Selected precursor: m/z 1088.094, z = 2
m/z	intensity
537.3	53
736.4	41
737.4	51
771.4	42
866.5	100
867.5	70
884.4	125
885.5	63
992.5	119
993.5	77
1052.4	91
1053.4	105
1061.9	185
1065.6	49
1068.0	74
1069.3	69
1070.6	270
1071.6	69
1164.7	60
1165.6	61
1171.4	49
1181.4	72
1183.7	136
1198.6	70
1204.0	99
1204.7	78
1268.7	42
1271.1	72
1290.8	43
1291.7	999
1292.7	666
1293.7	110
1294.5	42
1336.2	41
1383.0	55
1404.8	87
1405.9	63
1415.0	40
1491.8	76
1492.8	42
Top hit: QLLAEESLPTTPFYFILGK(+8)
Chance of being right: 60%
Peak annotations: b5-H2O 537.3, y13-H2O²⁺ 737.4, b7 771.4, b8-H2O or y15-H2O²⁺ 866.5, b8 884.4, b8+i 885.5, y8 992.5, y8+i 993.5, b10-NH3 1065.6, b11-H2O 1165.6, b11 1183.7, y11 1291.7, y11+i 1292.7, y12 1404.8, y12+i 1405.9, y13 1491.8, y13+i 1492.8

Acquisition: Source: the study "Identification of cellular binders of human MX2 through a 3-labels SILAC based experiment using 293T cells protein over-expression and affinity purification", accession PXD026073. The sample material stems from Homo sapiens. Experimental condition: strain: 293T; material: cell lysate; extract: streptavidin affinity purification. Proteins were digested with trypsin. Spectra were acquired on LTQ Orbitrap Velos. Expect fragment mass errors of up to 0.5 m/z.